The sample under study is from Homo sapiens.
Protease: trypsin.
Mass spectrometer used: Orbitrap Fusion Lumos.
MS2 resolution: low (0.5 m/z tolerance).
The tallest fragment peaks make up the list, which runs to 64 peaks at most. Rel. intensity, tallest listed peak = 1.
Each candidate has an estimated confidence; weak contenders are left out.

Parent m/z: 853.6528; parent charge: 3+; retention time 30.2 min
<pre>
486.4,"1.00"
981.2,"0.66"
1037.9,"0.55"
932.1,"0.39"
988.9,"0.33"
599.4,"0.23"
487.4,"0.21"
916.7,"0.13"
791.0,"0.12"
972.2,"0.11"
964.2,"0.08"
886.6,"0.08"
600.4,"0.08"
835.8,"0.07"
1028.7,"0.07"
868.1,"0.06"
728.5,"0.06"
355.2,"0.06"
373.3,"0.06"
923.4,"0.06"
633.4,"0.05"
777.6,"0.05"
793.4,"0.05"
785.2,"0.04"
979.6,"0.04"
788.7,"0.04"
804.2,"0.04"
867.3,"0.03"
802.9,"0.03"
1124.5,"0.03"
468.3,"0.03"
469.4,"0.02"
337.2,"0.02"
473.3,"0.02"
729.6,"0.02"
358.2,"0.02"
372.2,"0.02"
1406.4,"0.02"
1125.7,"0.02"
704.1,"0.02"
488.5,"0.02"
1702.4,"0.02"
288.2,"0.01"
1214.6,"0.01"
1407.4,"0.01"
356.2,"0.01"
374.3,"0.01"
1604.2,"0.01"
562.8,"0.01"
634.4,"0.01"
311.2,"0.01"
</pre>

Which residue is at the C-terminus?
Leucine or isoleucine, L/I.

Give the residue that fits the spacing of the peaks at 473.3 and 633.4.
gap=160.1; residue=cysteine (C) with carbamidomethylation; residue mass=160.0

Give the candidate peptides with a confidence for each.
(tmt)-QDC(cam)C(cam)GNC(cam)S(ph)DS(ph)EEELPTRL, near certain

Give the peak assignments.
288.2 (y2), 358.2 (b1), 372.2 (y3-NH3), 468.3 (y4-H2O), 473.3 (b2), 486.4 (y4), 487.4 (y4 isotope), 599.4 (y5), 600.4 (y5 isotope), 633.4 (b3), 634.4 (b3 isotope), 728.5 (y6), 729.6 (y6 isotope), 793.4 (b4), 802.9 (b11-H3PO4++), 867.3 (b12-H3PO4++), 916.7 (b12++), 932.1 (b13-H3PO4++), 964.2 (y15++), 972.2 (b13-H2O++ or b13-NH3++), 981.2 (b13++), 1124.5 (b7), 1406.4 (b9), 1407.4 (b9 isotope)